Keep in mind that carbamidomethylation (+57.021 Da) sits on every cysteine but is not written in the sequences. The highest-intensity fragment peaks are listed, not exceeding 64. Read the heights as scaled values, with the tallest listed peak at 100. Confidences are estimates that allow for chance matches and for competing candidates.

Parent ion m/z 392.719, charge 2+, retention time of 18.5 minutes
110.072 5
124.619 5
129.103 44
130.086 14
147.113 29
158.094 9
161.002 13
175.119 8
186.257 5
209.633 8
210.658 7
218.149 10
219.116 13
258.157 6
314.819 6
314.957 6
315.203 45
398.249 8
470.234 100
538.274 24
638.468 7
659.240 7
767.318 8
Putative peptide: RTPDPAK - 95%
Mods: none
Chemical formula: C33H57N11O11
Theoretical neutral mass: 783.4239 Da
Intensity explained: 64%
Backbone bonds with an ion: 4 of 6
Protein match: UPF0690 protein C1orf52 (C1orf52, Q8N6N3)
Organism: Homo sapiens
Peak annotations:
129.10 → y1-H2O
130.09 → y1-NH3
147.11 → y1
218.15 → y2
258.16 → b2
315.20 → y3
470.23 → b4

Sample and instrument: Sample: Homo sapiens. Biopsies homogenised in RIPA with inhibitors; pools of five per outcome separated by SDS-PAGE, lanes cut into horizontal slices, in-gel reduction, alkylation and trypsin digestion; nano-UHPLC-MS/MS on Q Exactive HF, label-free. The sample: run type: fraction series; material: kidney cortex biopsy, pooled; fraction: gel slice 19. Digestion protease: trypsin. Data were collected on Q Exactive HF.